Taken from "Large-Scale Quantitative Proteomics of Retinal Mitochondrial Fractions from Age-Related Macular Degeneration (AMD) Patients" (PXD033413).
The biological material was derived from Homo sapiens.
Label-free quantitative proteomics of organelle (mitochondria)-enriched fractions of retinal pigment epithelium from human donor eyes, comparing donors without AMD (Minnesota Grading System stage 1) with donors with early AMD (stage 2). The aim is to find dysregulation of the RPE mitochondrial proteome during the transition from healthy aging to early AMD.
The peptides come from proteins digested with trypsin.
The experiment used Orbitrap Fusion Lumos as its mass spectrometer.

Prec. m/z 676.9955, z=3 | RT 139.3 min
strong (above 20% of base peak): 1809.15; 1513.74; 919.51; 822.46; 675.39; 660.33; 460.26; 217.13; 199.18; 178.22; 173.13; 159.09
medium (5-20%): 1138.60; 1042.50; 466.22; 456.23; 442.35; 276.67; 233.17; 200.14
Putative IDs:
  SLDGMESYNLPFGMNIIK, 60%
  another sequence or form, 40%
Fragment assignments: 173.13 (a2); 460.26 (y8^2+); 675.39 (y6); 822.46 (y7); 919.51 (y8)